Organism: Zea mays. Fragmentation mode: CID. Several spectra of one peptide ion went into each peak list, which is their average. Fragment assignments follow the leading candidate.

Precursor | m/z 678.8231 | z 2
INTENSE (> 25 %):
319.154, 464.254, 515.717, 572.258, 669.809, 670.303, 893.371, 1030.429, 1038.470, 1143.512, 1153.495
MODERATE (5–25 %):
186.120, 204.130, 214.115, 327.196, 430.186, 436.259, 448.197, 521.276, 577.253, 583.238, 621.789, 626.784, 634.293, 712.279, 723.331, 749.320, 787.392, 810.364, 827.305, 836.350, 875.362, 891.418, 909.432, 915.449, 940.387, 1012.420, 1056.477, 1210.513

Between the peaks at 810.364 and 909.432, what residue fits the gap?
A residue mass of 99.068, that of valine (V), matches the observed gap of 99.068.

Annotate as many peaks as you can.
y2 +GK: 204.130
y3 +N[+0.9840]: 319.154
y4 +E: 448.197
y6 +SV: 634.293
y7 +D: 749.320
y8 +S: 836.350
y9 +G: 893.371
y10 +H: 1030.429
y10^2: 515.717
y11 +I: 1143.512
y11^2: 572.258
y12^2 +V: 621.789
b2 +NV: 214.115
b3 +I: 327.196
b4 +H: 464.254
b5 +G: 521.276
b7 +SD: 723.331
b8 +S: 810.364
b9 +V: 909.432
b10 +E: 1038.470
b11 +N[+0.9840]: 1153.495
b11^2: 577.253
b12 +G: 1210.513
y4-H2O: 430.186
y9-H2O: 875.362
y10-H2O: 1012.420
b9-H2O: 891.418
a2: 186.120
a4: 436.259
precursor-H2O^2: 669.809
precursor-NH3^2: 670.303

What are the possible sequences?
{"NVIHGSDSVEN[+0.9840]GK": 0.99}

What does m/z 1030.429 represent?
The signal at m/z 1030.429 is annotated y10: the last 10 residues (HGSDSVENGK), charge 1+.